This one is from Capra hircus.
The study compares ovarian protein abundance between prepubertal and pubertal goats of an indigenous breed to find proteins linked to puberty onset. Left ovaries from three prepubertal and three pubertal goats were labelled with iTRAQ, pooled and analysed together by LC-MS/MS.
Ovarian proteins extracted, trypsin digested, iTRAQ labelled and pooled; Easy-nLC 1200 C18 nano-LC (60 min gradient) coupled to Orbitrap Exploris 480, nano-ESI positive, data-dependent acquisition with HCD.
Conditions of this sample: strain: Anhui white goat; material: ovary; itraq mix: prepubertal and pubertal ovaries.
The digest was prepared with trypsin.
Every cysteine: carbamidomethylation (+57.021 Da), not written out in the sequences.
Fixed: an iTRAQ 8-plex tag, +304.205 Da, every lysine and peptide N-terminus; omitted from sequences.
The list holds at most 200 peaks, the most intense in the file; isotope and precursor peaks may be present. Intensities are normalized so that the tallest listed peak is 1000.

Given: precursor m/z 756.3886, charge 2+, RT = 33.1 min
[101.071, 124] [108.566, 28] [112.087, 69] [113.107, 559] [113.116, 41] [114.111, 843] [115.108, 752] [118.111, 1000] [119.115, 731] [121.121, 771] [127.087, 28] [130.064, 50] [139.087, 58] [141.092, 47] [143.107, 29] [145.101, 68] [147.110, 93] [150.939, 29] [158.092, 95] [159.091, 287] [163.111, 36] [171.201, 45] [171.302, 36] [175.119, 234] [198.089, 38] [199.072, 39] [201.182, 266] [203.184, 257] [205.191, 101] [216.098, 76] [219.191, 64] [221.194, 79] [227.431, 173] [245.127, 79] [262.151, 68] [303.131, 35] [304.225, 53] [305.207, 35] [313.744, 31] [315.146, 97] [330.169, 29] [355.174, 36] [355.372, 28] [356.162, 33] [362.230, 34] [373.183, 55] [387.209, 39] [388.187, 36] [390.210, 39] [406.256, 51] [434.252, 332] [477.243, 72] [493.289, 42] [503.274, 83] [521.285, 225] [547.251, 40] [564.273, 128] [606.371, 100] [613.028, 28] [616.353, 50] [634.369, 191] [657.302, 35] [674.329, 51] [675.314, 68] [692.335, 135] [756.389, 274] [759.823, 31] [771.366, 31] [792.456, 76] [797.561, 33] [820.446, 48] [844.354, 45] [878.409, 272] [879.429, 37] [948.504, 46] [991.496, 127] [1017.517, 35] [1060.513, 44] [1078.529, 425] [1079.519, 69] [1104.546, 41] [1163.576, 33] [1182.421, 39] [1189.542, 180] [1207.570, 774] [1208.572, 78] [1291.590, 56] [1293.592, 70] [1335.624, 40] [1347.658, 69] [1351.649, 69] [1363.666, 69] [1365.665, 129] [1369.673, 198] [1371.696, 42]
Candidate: ESLWQSSQSR - near certain
Modifications: only the fixed ones; Molecular formula: C57[13C]7H102N19[15N]O22; Error: -3.7 ppm; Matched intensity: 69%; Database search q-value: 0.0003; Measured neutral mass: 1510.763 Da; Order not fixed by the main ion series: none
Fragment annotation: imm Q (101.071) | imm R-NH3 (112.087) | reporter ion (113.107) | reporter ion (113.116) | reporter ion (114.111) | reporter ion (115.108) | reporter ion (118.111) | reporter ion (119.115) | reporter ion (121.121) | y1-NH3 (158.092) | imm W (159.091) | y1 (175.119) | internal-QS-H2O (198.089) | internal-QS (216.098) | y2-NH3 (245.127) | y2 (262.151) | internal-QSS (303.131) | internal-WQ (315.146) | y3-NH3 (373.183) | y3 (390.210) | a1 (406.256) | b1 (434.252) | y4 (477.243) | a2 (493.289) | b2-H2O (503.274) | b2 (521.285) | y5-NH3 (547.251) | y5 (564.273) | a3 (606.371) | b3-H2O (616.353) | b3 (634.369) | y6-H2O (674.329) | y6-NH3 (675.314) | y6 (692.335) | parent++ (756.389) | a4 (792.456) | b4 (820.446) | y7 (878.409) | b5 (948.504) | y8 (991.496) | b6-H2O (1017.517) | y9-H2O (1060.513) | y9 (1078.529) | b7-H2O (1104.546)